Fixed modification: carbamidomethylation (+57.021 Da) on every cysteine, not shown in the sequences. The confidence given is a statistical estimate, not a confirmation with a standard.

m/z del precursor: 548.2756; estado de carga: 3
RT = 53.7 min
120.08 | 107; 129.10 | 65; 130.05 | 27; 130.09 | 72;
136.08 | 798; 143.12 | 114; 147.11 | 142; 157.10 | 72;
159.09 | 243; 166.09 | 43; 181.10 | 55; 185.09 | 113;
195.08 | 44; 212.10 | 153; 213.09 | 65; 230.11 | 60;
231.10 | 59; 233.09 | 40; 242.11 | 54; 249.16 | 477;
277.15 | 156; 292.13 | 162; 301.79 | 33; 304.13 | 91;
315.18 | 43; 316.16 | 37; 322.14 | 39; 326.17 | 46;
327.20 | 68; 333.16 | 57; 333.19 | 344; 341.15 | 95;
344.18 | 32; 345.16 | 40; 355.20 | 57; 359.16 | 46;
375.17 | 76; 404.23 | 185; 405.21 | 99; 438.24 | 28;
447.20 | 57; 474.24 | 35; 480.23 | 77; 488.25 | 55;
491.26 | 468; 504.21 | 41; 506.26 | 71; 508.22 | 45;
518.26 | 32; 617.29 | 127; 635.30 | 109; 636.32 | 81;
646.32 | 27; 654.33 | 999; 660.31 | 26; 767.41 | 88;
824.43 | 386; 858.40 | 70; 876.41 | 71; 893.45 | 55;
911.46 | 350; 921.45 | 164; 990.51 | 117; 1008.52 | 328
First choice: LYQTEPSGIYSAWK
Reliability: 0.99
Mods: none
Mass error: +0.7 ppm
Backbone bonds with an ion: 12 of 13
Protein: Proteasome component PRE6 (SMACR_02203, A0A8S8ZSW6)
Precursor neutral mass: 1641.805 Da
Order not fixed by the main ion series: L1-Y2
Ions assigned:
  147.11 y1
  333.19 y2
  404.23 y3
  491.26 y4
  654.33 y5
  767.41 y6
  824.43 y7
  911.46 y8
  1008.52 y9
  277.15 b2
  405.21 b3
  506.26 b4
  635.30 b5
  876.41 b8
  129.10 y1-H2O
  130.09 y1-NH3
  315.18 y2-H2O
  316.16 y2-NH3
  474.24 y4-NH3
  636.32 y5-H2O
  893.45 y8-H2O
  990.51 y9-H2O
  488.25 b4-H2O
  617.29 b5-H2O
  858.40 b8-H2O
  249.16 a2
  157.10 internal PS-CO
  185.09 internal PS
  212.10 internal QT-H2O
  213.09 internal TE-H2O
  230.11 internal QT
  231.10 internal TE
  242.11 internal PSG
  292.13 internal YQ
  304.13 internal YSA-H2O
  322.14 internal YSA
  341.15 internal QTE-H2O
  345.16 internal SAW
  355.20 internal PSGI
  359.16 internal QTE
  508.22 internal YSAW
  518.26 internal PSGIY
  136.08 imm. Y
  159.09 imm. W

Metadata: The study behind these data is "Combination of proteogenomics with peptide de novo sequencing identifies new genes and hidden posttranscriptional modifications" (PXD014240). The biological source of the sample is Sordaria macrospora. The sample: strain: R19027 (wild type); genotype: wild type; genome: PRJNA391581; material: mycelium; time: 7 days; medium: BMM liquid medium; method: trypsin digestion, pH 8. Proteins were digested with trypsin.